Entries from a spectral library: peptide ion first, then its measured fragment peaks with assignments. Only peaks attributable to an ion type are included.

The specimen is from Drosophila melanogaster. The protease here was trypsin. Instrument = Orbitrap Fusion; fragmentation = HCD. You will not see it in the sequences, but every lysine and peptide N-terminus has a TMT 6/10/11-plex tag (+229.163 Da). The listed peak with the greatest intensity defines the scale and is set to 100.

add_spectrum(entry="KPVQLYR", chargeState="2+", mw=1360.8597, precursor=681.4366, peaks={
    158.09: (8, "y1-NH3"),
    175.12: (72, "y1"),
    230.17: (78, "tag ion"),
    321.16: (12, "y2-NH3"),
    325.19: (19, "internal PVQ"),
    338.18: (9, "y2"),
    438.27: (11, "internal PVQL"),
    456.31: (68, "b4^2"),
    512.85: (50, "b5^2"),
    559.43: (31, "a1"),
    587.43: (89, "b1"),
    594.38: (20, "b6^2"),
    672.43: (7, "parent-H2O^2"),
    672.93: (100, "parent-NH3^2"),
    755.56: (7, "a3"),
    758.42: (12, "y6-NH3"),
    775.45: (95, "y6"),
    783.55: (11, "b3"),
    911.61: (27, "b4"),
    1024.69: (18, "b5")
})
Confidence: confident, 99%

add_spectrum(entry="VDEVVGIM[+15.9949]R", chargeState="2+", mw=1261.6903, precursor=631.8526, peaks={
    175.12: (8, "y1"),
    230.17: (22, "tag ion"),
    301.24: (4, "a1"),
    329.24: (4, "b1"),
    444.27: (8, "b2"),
    573.31: (8, "b3"),
    599.85: (100, "parent-CH4SO^2"),
    626.40: (3, "y6-CH4SO"),
    644.38: (3, "a4"),
    672.38: (10, "b4"),
    743.45: (3, "a5"),
    755.44: (8, "y7-CH4SO"),
    771.45: (6, "b5"),
    828.47: (13, "b6"),
    870.47: (6, "y8-CH4SO"),
    913.56: (5, "a7"),
    941.55: (4, "b7")
})
Confidence: confident, 99%

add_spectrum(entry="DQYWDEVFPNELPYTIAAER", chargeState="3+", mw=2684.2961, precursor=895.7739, peaks={
    120.08: (25, "Imm-F"),
    136.08: (14, "Imm-Y"),
    159.09: (9, "Imm-W"),
    175.12: (18, "y1"),
    212.10: (31, "internal PN"),
    230.17: (30, "tag ion"),
    245.08: (9, "internal DE"),
    341.14: (40, "internal PNE"),
    344.16: (8, "internal PYT-H2O"),
    345.20: (12, "b1"),
    362.17: (9, "internal PYT"),
    473.26: (22, "b2"),
    608.32: (11, "a3"),
    636.32: (42, "b3"),
    660.37: (10, "y6"),
    822.40: (16, "b4"),
    920.48: (100, "y8"),
    937.42: (63, "b5"),
    1033.57: (17, "y9"),
    1038.47: (13, "a6"),
    1066.47: (74, "b6"),
    1137.54: (9, "a7"),
    1165.53: (31, "b7"),
    1312.60: (9, "b8"),
    1373.70: (29, "y12"),
    1374.71: (33, "y12 isotope")
})
Confidence: confident, 99%